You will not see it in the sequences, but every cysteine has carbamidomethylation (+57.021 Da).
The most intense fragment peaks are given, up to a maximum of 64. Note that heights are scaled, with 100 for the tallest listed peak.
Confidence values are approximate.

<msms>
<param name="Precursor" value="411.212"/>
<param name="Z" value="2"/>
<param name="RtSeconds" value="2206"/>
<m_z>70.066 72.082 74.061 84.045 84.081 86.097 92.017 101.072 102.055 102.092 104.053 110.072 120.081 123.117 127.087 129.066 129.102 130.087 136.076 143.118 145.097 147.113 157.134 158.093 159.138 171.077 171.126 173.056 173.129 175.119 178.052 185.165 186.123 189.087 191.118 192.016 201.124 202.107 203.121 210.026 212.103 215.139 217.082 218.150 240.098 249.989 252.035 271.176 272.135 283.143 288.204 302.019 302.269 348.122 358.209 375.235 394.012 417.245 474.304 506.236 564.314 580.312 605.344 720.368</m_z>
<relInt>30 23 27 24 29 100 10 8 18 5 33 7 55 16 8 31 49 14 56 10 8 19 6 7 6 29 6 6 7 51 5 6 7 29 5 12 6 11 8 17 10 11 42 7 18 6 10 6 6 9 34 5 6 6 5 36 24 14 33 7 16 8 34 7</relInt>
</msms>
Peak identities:
- immonium V, 72.082
- a1, 74.061
- immonium L/I, 86.097
- immonium M, 104.053
- y1-NH3, 158.093
- internal-SI-CO, 173.129
- y1, 175.119
- a2, 189.087
- internal-SI, 201.124
- b2, 217.082
- y2-NH3, 271.176
- y2, 288.204
- b3, 348.122
- y3-NH3, 358.209
- y3, 375.235
- y4, 474.304
- y5, 605.344
- y6, 720.368
Sequence: TDMVSIR
Match probability: 99%
Modified residues: none
Calculated mass: 820.4113 Da
Explained intensity: 42%

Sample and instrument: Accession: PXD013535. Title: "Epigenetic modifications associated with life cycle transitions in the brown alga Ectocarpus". The analysed material came from Ectocarpus siliculosus. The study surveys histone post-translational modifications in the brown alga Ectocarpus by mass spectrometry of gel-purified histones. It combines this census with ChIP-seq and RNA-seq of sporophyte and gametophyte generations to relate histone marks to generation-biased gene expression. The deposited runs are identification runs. The sample: strain: Ec32; material: histones from isolated nuclei; extract: acid-extracted histones, SDS-PAGE gel band, protease digest. Proteins were digested with trypsin. Precursors were fragmented using HCD; instrument: Q Exactive HF-X.